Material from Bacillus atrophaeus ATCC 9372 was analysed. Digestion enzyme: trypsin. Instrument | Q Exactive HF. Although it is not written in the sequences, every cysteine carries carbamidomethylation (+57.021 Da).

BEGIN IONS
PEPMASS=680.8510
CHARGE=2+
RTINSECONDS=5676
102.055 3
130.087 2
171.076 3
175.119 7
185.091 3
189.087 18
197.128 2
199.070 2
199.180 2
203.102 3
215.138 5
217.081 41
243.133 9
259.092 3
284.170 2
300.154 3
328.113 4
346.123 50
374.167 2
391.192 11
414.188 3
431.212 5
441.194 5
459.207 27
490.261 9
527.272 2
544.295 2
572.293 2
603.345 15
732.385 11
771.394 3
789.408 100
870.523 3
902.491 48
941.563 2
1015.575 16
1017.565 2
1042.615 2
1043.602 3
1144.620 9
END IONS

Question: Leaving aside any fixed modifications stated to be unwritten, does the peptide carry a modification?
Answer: None to report.

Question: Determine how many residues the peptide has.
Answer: 12 residues in total.

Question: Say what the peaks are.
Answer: E immonium = 102.055; y1 = 175.119; a2 = 189.087; b2-H2O = 199.070; internal-EL-CO = 215.138; b2 = 217.081; internal-EL = 243.133; internal-EE = 259.092; internal-IGE = 300.154; b3-H2O = 328.113; b3 = 346.123; y3-NH3 = 374.167; y3 = 391.192; a4 = 431.212; b4-H2O = 441.194; b4 = 459.207; y4 = 490.261; a5 = 544.295; b5 = 572.293; y5 = 603.345; y6 = 732.385; y7-H2O = 771.394; y7 = 789.408; y8 = 902.491; y9 = 1015.575; y10 = 1144.620

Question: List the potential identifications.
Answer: SEELIGEIVSER, probability 0.99

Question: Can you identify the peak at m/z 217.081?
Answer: The peak at m/z 217.081 is the ion b2, which here means the first 2 residues (SE), charge 1+.

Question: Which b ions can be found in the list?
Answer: b2, b3, b4 and b5.